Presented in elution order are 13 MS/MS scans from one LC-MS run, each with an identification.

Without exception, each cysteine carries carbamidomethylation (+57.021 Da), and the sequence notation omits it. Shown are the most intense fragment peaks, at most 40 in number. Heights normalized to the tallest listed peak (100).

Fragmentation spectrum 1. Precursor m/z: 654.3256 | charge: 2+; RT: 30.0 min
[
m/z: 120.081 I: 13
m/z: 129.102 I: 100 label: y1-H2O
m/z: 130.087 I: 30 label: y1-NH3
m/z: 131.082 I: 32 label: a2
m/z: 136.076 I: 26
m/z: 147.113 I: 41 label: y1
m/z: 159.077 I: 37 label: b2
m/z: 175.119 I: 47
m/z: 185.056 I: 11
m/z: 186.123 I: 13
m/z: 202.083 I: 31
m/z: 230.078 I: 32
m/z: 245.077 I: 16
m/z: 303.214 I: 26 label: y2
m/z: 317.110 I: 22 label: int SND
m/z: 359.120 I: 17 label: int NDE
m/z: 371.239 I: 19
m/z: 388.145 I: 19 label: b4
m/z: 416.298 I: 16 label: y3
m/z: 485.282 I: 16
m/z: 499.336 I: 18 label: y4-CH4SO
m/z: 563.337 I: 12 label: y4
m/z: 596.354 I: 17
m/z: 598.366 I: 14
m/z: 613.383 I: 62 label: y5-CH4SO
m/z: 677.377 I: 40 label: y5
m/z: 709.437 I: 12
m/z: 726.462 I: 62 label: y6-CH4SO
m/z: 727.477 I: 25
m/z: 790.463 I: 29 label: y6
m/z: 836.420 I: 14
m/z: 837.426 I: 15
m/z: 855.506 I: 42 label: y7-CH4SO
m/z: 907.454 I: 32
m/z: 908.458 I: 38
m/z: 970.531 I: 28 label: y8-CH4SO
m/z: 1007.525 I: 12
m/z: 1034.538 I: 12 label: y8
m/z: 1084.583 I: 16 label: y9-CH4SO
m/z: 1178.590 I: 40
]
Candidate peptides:
  ASNDELNM[Oxidation]LRK isolated at M+1 (confident)
Modifications: oxidation on M8 | Formula: C52H91N17O20S | Order not shown by the fragments: A1-S2

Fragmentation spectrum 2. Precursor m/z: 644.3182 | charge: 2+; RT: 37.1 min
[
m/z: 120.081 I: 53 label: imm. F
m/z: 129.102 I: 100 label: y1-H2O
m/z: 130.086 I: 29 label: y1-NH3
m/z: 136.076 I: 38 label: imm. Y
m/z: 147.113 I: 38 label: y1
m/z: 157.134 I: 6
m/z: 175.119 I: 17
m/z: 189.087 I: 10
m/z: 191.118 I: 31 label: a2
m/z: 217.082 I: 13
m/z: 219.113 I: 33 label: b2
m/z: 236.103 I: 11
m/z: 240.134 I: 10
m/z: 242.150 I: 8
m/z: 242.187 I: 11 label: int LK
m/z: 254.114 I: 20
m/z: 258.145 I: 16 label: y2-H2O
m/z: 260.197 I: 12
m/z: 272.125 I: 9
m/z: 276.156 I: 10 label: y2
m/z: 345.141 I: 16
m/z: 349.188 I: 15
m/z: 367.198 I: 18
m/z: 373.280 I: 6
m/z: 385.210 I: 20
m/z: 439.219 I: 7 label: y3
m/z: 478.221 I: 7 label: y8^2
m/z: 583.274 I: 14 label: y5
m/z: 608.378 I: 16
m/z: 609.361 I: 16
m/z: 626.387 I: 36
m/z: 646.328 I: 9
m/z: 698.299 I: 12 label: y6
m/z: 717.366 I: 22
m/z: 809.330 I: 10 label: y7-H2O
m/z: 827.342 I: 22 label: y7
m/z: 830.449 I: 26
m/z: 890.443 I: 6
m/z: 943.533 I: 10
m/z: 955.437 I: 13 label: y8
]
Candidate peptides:
  FALKEDGSYEK isolated at M+1 (confident)
Modifications: none | Formula: C58H87N13O20 | Order not shown by the fragments: F1-A2, G7-S8

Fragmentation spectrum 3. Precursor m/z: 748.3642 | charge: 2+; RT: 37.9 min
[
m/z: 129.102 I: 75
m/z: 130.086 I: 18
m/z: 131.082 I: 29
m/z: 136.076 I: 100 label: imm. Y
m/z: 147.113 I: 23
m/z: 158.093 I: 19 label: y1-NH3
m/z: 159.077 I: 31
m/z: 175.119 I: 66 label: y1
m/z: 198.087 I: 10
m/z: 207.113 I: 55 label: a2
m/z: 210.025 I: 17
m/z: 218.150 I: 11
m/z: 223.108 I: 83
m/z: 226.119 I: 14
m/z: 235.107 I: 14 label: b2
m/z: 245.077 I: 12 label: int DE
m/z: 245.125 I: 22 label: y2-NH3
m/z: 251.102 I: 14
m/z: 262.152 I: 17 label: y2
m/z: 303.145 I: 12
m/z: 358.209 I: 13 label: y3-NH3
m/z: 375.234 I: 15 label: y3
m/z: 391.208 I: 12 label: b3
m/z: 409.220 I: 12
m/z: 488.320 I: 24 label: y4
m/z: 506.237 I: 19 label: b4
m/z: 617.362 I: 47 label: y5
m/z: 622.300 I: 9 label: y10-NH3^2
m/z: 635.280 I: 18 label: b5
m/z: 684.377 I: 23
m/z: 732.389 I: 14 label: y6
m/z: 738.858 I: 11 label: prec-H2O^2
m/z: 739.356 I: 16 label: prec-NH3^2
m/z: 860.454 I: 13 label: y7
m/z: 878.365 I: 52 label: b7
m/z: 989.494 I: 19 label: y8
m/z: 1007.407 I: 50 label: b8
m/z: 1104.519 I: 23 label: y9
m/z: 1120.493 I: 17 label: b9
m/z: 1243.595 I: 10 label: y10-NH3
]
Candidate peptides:
  AYRDEQDEILSR isolated at M+1 (confident)
Modifications: none | Formula: C62H99N19O24 | Order not shown by the fragments: A1-Y2

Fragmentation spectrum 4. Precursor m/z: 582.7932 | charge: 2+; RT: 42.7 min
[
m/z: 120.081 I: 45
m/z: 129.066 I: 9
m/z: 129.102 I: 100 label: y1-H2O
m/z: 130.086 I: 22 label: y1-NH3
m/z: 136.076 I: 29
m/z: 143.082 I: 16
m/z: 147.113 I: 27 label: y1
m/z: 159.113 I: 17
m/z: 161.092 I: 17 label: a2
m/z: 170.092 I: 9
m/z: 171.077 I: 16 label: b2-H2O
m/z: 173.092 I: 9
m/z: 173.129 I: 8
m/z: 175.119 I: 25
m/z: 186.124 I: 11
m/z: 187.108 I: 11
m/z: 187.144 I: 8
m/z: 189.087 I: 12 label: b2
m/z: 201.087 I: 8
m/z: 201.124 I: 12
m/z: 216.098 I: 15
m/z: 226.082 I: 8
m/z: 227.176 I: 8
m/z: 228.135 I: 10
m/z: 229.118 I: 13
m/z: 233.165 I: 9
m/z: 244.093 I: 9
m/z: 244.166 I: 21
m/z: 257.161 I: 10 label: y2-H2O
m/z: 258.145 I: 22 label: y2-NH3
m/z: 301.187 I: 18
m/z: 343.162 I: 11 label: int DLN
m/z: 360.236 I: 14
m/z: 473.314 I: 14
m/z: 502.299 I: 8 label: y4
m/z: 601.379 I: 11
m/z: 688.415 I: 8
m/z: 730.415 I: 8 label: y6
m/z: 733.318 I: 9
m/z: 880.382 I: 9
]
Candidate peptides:
  STNMDLNIQK isolated at M+1 (fairly confident)
Modifications: none | Formula: C47H82N14O18S | Order not shown by the fragments: S1-T2, N3-M4, D5-L6, N7-Q9

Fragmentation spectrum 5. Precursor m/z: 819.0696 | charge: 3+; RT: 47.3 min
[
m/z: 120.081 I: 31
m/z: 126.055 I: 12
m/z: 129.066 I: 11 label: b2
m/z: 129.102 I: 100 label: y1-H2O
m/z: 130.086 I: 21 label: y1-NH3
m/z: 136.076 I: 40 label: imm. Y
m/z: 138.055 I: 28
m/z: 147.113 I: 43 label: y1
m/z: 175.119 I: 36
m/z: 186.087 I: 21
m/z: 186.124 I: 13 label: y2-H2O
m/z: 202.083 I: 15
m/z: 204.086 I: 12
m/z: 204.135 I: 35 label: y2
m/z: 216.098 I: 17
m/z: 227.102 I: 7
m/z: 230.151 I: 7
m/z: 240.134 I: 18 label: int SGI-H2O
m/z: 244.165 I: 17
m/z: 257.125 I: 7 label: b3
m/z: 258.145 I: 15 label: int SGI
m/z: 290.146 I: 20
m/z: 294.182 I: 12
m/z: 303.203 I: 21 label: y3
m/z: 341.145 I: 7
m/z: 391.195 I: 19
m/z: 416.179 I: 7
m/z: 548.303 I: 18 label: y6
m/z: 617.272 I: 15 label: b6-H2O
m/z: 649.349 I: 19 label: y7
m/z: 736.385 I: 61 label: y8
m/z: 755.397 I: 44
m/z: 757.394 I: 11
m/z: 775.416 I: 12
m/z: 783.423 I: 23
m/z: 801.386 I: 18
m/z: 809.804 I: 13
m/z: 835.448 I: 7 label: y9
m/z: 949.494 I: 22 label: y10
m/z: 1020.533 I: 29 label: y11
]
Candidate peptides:
  AGQNTYVQSNNSGIANVSTSGTVGK isolated at M+1 (fairly confident)
Modifications: none | Formula: C100H164N32O40 | Order not shown by the fragments: A1-G2, N4-I14, S20-T22

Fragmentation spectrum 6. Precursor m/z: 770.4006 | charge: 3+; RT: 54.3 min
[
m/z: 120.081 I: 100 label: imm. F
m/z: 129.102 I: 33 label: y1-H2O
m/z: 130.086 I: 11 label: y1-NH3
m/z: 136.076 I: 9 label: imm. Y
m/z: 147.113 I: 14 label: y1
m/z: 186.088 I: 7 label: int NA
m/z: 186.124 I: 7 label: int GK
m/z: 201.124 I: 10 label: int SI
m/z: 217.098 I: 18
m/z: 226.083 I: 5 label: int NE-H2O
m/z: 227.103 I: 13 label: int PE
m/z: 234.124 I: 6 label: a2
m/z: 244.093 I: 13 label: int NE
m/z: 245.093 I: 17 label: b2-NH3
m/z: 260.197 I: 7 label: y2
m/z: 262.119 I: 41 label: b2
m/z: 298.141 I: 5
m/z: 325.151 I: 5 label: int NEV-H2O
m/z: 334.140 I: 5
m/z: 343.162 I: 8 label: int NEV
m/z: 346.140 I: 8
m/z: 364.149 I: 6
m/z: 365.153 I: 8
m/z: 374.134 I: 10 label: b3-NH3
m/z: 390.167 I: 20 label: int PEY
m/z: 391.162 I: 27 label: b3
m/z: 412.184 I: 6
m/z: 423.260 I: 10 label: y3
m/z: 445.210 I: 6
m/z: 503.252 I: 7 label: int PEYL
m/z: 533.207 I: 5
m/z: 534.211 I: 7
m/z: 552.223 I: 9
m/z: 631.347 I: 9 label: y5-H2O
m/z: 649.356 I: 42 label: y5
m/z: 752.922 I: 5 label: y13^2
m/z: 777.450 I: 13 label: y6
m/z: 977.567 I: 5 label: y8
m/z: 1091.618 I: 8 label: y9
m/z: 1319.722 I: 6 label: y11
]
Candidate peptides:
  FNEVNAEGKDINSIKPEYLK isolated at M+1 (confident)
Modifications: none | Formula: C103H162N26O34 | Order not shown by the fragments: F1-N2, V4-E7, G8-K9, D10-I11, S13-I14, P16-E17

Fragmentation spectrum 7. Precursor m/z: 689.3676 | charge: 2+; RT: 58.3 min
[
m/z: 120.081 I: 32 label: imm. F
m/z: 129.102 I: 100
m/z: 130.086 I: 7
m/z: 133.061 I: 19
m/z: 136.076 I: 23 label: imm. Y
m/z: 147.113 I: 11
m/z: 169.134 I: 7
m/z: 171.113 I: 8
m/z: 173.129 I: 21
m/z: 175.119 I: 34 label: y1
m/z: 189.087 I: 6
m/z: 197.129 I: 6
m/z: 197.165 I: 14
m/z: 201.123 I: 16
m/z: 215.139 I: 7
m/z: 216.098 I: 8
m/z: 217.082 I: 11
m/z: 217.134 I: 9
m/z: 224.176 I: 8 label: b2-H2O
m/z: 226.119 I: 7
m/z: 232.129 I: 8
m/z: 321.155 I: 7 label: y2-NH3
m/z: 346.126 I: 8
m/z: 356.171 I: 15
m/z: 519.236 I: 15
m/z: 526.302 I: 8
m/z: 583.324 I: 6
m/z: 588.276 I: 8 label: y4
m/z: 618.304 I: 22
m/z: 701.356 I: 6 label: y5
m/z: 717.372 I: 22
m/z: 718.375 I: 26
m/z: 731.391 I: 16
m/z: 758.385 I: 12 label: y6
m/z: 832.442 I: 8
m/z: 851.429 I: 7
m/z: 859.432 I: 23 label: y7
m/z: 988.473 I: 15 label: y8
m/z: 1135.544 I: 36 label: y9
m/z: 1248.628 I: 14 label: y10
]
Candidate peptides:
  KLFETGLSYYR isolated at M+1 (confident)
Modifications: none | Formula: C65H97N15O18 | Order not shown by the fragments: S8-Y10

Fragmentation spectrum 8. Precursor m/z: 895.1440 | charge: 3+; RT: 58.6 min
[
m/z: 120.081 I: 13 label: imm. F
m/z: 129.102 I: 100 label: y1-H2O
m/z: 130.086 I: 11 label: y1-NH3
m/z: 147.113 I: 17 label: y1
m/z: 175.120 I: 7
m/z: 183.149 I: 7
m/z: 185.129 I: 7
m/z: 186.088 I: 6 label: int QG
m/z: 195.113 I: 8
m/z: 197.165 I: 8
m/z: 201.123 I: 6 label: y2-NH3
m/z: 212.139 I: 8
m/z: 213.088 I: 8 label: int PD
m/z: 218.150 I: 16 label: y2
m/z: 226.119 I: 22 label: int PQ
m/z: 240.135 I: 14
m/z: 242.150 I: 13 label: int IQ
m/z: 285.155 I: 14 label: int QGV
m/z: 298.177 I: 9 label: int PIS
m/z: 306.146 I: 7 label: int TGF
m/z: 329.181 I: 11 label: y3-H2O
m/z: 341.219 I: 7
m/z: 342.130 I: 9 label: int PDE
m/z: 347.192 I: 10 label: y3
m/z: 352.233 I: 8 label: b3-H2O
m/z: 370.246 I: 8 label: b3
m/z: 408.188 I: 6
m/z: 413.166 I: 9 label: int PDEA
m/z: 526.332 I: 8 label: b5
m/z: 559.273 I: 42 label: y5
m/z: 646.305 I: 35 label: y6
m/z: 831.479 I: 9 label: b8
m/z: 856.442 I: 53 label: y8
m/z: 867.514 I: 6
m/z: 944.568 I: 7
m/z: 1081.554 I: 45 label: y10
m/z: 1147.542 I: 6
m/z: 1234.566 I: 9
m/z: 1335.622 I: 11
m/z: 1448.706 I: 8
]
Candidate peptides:
  KIQGVTGFLGTAGNEKPQPISPDEAK isolated at M+1 (fairly confident)
Modifications: none | Formula: C118H192N32O39 | Order not shown by the fragments: K1-Q3, G4-V5, T6-F8, L9-K16, P17-Q18, P19-I20, P22-D23

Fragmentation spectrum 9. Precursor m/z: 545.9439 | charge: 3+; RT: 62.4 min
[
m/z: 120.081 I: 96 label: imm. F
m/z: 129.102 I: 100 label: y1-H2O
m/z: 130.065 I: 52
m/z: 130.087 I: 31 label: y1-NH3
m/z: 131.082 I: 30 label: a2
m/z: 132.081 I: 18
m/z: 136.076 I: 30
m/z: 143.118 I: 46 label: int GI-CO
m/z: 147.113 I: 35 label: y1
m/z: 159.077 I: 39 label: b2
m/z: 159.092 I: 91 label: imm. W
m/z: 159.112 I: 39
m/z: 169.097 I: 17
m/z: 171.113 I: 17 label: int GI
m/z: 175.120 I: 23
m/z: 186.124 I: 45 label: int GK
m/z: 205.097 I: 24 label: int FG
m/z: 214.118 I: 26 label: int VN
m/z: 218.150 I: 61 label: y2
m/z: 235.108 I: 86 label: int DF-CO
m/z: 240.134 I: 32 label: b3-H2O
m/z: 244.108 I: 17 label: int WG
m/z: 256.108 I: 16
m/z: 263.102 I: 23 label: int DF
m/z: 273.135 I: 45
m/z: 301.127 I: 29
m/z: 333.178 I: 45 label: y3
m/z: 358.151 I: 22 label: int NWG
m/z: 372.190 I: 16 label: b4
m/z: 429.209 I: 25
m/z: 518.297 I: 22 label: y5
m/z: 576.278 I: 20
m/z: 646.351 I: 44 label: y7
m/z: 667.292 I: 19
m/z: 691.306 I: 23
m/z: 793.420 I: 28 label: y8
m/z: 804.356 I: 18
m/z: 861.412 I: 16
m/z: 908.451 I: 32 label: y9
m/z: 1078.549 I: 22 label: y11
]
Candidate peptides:
  ASVNWGIDFGAGKN[Deamidated]AK (confident)
Modifications: deamidation on N14 | Formula: C73H110N20O23 | Order not shown by the fragments: A1-S2, V3-N4, G6-I7, G10-A11, G12-K13

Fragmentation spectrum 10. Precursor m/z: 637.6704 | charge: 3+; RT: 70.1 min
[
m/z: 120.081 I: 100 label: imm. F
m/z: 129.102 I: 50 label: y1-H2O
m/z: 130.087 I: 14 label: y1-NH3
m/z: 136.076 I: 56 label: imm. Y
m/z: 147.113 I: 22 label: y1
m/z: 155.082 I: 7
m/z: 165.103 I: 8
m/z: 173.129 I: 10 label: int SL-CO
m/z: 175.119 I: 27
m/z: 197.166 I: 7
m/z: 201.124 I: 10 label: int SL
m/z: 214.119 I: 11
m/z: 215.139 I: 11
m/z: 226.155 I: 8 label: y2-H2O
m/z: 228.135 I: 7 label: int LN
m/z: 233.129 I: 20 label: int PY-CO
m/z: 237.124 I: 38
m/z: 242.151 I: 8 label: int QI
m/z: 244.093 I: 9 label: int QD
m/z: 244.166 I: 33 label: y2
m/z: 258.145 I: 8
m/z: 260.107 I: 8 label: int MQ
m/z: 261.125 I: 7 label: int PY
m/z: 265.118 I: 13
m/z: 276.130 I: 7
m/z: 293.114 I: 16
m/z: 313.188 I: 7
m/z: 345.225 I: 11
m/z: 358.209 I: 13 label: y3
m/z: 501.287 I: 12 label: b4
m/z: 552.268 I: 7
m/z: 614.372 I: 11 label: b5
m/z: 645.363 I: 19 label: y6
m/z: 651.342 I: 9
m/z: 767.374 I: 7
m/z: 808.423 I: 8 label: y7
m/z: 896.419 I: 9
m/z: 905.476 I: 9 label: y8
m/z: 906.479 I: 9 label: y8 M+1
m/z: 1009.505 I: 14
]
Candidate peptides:
  KMQIIFQDPYSSLNPK isolated at M+2 (confident)
Modifications: none | Formula: C87H137N21O25S | Order not shown by the fragments: K1-I4, F6-D8, S11-L13

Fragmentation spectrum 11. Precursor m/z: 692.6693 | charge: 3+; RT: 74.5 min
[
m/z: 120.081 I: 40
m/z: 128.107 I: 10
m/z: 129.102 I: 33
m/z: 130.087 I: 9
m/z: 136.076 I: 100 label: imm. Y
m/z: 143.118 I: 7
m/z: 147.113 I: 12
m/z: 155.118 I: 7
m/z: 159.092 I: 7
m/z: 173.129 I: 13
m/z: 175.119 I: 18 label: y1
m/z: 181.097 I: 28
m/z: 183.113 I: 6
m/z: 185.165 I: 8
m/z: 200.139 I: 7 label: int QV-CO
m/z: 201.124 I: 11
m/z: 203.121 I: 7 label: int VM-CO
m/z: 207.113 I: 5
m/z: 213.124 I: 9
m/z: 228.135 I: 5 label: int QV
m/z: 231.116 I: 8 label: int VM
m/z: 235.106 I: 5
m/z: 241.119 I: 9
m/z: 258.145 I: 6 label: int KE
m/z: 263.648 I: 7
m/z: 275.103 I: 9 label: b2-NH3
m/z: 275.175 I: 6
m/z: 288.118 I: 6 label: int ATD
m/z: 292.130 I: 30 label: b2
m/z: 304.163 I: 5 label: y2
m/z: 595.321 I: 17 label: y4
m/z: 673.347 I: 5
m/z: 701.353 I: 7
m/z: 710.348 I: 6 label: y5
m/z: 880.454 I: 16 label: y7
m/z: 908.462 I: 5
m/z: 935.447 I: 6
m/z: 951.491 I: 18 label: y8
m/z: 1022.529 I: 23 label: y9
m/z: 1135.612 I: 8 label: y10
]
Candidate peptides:
  YQVMATDMLAAGLDYKER isolated at M+1 (confident)
Modifications: none | Formula: C90H143N23O29S2 | Order not shown by the fragments: Y1-Q2, V3-M8, G12-L13, Y15-K16

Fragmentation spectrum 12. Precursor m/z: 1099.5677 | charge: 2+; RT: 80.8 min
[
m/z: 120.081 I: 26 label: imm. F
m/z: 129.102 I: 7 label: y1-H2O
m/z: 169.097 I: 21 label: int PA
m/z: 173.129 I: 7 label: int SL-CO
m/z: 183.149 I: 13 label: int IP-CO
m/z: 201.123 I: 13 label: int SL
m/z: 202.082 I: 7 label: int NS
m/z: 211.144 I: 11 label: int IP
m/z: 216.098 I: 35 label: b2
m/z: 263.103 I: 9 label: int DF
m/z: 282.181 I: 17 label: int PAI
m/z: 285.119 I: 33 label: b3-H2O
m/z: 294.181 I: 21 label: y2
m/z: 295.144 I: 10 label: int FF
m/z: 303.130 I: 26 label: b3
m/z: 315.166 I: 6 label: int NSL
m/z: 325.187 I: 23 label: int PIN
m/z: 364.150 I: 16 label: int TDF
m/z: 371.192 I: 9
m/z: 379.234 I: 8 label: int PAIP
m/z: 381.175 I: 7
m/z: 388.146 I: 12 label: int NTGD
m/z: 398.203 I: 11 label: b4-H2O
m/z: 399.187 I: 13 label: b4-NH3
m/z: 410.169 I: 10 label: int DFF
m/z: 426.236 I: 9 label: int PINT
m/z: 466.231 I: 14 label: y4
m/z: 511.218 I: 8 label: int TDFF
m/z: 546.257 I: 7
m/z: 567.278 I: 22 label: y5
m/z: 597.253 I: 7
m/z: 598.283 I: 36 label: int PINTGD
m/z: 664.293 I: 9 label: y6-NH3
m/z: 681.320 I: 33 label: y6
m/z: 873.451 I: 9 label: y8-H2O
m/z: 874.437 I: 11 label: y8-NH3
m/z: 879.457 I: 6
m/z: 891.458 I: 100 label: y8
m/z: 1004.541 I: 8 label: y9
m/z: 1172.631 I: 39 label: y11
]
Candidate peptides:
  TNSLTDFFVPAIPINTGDFK isolated at M+1 (fairly confident)
Modifications: none | Formula: C102H153N23O31 | Order not shown by the fragments: T1-N2, L4-V9, P10-A11, P13-I14, G17-D18, F19-K20

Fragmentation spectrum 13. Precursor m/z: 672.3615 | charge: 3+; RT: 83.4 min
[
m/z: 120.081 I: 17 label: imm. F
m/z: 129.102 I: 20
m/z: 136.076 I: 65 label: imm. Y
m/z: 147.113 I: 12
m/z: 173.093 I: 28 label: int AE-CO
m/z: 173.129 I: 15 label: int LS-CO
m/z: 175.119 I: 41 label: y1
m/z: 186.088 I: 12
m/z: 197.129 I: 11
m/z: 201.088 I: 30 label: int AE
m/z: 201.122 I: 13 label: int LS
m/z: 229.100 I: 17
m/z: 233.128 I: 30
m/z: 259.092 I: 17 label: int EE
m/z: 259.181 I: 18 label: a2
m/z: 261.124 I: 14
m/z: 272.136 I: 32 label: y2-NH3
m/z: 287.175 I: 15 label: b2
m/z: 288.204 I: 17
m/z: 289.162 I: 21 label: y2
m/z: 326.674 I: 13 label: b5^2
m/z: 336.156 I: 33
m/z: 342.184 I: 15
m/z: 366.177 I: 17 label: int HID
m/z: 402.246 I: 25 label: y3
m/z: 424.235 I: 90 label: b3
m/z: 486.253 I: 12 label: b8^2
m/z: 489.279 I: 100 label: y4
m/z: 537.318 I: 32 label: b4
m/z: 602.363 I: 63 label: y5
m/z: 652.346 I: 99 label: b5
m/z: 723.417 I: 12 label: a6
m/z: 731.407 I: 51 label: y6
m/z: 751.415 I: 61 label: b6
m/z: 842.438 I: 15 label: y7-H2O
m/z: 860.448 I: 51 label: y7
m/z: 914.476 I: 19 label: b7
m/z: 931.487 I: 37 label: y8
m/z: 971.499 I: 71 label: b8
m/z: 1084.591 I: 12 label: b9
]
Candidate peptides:
  [Delta:H(2)C(2)]-LFHIDVYGLAEELSLNR (fairly confident)
Modifications: an acetaldehyde adduct on the N-terminus | Order not shown by the fragments: L1-F2

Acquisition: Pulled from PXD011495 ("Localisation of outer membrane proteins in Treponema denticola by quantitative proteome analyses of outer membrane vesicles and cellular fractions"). The biological material was derived from Treponema denticola ATCC 35405. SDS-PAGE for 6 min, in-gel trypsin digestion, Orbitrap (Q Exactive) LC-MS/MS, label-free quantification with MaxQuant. Recorded for this sample: strain: ATCC 35405. Proteolysis was carried out with trypsin. Data were collected with HCD fragmentation on Q Exactive.